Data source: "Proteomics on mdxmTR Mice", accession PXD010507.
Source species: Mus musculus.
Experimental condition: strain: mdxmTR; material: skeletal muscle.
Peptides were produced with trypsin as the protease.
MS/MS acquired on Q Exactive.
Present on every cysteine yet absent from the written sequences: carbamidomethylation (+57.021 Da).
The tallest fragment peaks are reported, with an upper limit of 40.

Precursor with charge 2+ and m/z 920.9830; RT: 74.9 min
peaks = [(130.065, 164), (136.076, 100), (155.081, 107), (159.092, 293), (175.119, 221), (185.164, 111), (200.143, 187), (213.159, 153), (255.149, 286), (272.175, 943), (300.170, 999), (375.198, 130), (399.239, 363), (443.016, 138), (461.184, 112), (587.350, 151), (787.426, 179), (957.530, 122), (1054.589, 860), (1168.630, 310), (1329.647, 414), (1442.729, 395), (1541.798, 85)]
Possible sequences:
* WLVLCN[+0.9840]PGLAEVIAER, confident
Modified residues: deamidation on N6
Monoisotopic mass: 1839.9553 Da
Precursor error: -2.1 ppm
Cleavages seen: 9 of 15
Protein: Glycogen phosphorylase, muscle form (Pygm, Q9WUB3)
Protein positions: 492-507
Taxon: Mus musculus
Neutral mass: 1839.951 Da
Order not fixed by the main ion series: W1-L2, C5-N6, G8-L9, A10-E11, V12-I13, A14-E15
What each peak is: 155.081 = int PG | 159.092 = imm. W | 175.119 = y1 | 185.164 = int LV-CO | 213.159 = int LV | 272.175 = a2 | 300.170 = b2 | 375.198 = y3 | 399.239 = b3 | 587.350 = y5 | 787.426 = y7 | 957.530 = y9 | 1054.589 = y10 | 1329.647 = y12 | 1442.729 = y13 | 1541.798 = y14